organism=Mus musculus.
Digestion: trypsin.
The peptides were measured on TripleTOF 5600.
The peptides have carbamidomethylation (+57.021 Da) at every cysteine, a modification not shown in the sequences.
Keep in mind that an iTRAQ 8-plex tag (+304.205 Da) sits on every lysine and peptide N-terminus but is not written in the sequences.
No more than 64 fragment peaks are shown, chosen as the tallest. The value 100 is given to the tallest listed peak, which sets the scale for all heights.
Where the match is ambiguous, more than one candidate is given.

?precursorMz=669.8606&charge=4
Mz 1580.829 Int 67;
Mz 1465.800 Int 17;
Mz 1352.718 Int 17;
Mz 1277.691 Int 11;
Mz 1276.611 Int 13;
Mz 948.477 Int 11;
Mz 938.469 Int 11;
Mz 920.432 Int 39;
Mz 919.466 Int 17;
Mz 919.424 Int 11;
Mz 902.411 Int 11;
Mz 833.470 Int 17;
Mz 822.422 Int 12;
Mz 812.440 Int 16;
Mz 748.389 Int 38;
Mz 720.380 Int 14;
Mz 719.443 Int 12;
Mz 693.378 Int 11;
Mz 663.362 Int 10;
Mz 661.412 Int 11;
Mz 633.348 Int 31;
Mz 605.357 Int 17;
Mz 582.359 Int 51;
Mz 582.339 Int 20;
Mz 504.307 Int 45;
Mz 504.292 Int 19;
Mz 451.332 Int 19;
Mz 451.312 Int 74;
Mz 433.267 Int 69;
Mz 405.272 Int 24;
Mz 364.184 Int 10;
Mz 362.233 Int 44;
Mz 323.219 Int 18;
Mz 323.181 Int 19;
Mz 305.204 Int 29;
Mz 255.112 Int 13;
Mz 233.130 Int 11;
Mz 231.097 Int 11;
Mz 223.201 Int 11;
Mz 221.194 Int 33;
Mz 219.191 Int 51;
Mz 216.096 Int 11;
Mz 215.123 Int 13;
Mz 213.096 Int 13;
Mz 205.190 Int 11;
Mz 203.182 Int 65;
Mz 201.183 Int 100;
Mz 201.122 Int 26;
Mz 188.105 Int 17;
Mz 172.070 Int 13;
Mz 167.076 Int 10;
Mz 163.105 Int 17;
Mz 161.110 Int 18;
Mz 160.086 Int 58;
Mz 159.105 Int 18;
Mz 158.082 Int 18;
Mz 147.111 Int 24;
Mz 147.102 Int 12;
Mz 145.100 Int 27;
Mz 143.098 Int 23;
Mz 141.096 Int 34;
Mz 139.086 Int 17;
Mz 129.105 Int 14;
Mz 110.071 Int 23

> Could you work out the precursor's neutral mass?
2675.413 Da, the result of (m/z minus 1.00728) times 4.

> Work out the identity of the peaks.
- b1, 362.233
- a2, 405.272
- b2, 433.267
- y1, 451.312
- b3, 504.307
- y2, 582.359
- a4, 605.357
- b4, 633.348
- internal-DKL, 661.412
- y3-H2O, 693.378
- a5, 720.380
- b5, 748.389
- y4, 812.440
- b7-H2O, 902.411
- b7, 920.432
- b8, 1352.718
- b9, 1465.800
- b10, 1580.829

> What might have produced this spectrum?
1. GAAEDGDKLDIGNTEMK: 99%

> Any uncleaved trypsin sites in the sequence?
Cleavage was missed after K8, for a total of 1.

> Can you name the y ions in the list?
y1, y2 and y4.

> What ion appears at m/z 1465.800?
The m/z 1465.800 peak is b9, meaning the first 9 residues (GAAEDGDKL), charge 1+.